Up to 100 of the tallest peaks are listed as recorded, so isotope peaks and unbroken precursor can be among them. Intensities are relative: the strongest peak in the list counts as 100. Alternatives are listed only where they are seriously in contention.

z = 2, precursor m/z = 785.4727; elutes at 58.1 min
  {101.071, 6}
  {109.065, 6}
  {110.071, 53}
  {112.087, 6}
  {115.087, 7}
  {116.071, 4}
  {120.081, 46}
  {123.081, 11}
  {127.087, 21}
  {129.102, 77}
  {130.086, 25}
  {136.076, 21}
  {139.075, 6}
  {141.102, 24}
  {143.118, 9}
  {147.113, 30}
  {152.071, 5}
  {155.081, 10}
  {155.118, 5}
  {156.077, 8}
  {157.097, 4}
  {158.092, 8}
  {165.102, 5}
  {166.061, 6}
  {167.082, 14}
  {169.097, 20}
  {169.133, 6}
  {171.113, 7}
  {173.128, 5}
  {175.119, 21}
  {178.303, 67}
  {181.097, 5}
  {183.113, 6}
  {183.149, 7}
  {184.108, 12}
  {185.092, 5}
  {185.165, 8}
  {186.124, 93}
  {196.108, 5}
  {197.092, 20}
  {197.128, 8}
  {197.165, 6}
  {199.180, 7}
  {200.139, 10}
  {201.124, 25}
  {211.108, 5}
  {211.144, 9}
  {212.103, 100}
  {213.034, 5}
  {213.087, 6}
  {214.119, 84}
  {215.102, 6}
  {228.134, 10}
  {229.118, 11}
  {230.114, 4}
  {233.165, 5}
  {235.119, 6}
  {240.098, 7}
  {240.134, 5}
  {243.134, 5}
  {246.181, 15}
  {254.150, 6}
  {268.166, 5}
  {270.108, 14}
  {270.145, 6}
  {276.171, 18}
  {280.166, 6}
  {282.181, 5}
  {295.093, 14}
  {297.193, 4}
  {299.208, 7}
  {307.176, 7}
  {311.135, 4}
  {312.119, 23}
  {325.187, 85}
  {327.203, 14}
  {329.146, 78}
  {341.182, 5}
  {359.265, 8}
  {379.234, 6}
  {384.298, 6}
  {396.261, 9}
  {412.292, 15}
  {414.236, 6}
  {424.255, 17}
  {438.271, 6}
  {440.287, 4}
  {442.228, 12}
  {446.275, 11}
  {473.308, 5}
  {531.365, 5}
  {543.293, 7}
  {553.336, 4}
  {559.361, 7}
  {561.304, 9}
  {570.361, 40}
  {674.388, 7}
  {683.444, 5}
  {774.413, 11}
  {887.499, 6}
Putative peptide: NVDIFKGIIPNLVK, probability 99%
Modifications: none | Error: +1.2 ppm | Explained intensity: 48% | Bonds covered: 10 of 13 | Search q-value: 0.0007 | Precursor neutral mass: 1568.931 Da | Residues the ladder does not order: N1-V2, F5-G7
Peaks accounted for: immonium F 120.081, y1-H2O 129.102, y1-NH3 130.086, y1 147.113, a2 186.124, b2-H2O 196.108, b2-NH3 197.092, b2 214.119, y2 246.181, int. KGI 299.208, b3-H2O 311.135, b3-NH3 312.119, int. IPN 325.187, int. NLV 327.203, b3 329.146, y3 359.265, int. KGII 412.292, a4 414.236, int. PNLV 424.255, int. IIPN 438.271, b4 442.228, int. IFKG 446.275, y4 473.308, y5-NH3 553.336, y5 570.361, y6 683.444, b7 774.413, b8 887.499

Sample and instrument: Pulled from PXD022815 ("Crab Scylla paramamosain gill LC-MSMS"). Species of origin: Scylla paramamosain. The digest was prepared with trypsin. Recorded with HCD fragmentation (instrument: Orbitrap Fusion Lumos).